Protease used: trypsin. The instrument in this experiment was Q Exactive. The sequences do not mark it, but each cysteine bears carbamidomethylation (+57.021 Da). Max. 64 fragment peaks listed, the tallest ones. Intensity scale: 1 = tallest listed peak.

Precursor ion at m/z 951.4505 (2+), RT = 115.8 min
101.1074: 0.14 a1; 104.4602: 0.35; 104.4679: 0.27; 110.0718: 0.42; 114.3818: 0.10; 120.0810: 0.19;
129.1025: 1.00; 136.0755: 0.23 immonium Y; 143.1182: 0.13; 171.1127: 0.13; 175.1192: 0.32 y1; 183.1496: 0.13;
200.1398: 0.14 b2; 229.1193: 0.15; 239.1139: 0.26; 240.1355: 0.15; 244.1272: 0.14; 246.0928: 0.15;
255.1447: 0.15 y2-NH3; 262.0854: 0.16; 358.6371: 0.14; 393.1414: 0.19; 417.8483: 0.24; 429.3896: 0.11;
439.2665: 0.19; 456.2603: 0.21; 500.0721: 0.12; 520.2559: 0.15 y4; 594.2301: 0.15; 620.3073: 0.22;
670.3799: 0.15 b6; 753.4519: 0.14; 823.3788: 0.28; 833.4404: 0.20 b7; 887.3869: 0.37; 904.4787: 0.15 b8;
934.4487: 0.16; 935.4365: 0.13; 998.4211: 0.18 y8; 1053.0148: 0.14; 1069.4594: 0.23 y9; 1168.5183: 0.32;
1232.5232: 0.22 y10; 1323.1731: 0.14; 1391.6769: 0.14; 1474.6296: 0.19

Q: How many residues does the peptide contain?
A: A total of 16 residues.

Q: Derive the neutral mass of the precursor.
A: 1900.886 Da, the result of (m/z minus 1.00728) times 2.

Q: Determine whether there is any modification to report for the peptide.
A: Yes, oxidation on M14.

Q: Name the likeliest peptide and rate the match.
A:
1. KAVELEYAYAEDTM[Oxidation]PR, 0.99